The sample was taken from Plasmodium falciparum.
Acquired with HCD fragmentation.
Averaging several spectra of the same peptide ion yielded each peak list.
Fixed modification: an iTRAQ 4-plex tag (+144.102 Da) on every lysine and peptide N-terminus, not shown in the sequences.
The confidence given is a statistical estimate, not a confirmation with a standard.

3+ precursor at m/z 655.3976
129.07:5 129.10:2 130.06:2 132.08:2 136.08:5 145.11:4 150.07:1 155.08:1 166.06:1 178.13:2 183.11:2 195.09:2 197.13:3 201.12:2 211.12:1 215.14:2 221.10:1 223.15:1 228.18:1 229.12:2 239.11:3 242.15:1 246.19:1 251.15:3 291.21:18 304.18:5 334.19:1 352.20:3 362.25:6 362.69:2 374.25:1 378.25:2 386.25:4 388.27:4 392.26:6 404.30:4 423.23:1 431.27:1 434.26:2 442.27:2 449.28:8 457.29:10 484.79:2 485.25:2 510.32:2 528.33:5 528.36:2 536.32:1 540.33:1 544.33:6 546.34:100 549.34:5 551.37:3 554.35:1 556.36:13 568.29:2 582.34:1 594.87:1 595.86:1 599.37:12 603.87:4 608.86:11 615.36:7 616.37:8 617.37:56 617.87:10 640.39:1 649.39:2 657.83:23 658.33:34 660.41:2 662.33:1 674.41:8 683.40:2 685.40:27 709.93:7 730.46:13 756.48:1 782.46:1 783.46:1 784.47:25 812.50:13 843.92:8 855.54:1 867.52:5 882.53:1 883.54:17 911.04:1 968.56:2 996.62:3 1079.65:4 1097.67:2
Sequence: LQAVEVVITHLAPGTK
Assignment confidence: almost certain
Runners-up: none
PTMs: only the fixed ones | Calculated monoisotopic mass: 1963.1710 Da | Matched intensity: 69%
Ions assigned: 145.11 -> tag ion, 155.08 -> internal PG, 197.13 -> internal IT-18, 201.12 -> internal VE-28, 211.12 -> internal TH-28, 215.14 -> internal IT, 221.10 -> internal TH-18, 223.15 -> internal HL-28, 229.12 -> internal VE, 239.11 -> internal TH, 251.15 -> internal HL, 291.21 -> y1, 334.19 -> internal ITH-18, 352.20 -> internal ITH, 374.25 -> y2-18, 386.25 -> b2, 392.26 -> y2, 423.23 -> internal THLA, 431.27 -> y3-18, 434.26 -> y7^2, 449.28 -> y3, 457.29 -> b3, 484.79 -> y8^2, 528.33 -> y4-18, 528.36 -> a4, 546.34 -> y4, 556.36 -> b4, 599.37 -> y5-18, 608.86 -> b10-18^2, 617.37 -> y5, 617.87 -> b10^2, 640.39 -> y11^2, 649.39 -> precursor-18^3, 674.41 -> b11^2, 685.40 -> b5, 709.93 -> b12^2, 730.46 -> y6, 756.48 -> a6, 784.47 -> b6, 855.54 -> a7, 867.52 -> y7, 883.54 -> b7, 968.56 -> y8, 996.62 -> b8, 1079.65 -> b9-18, 1097.67 -> b9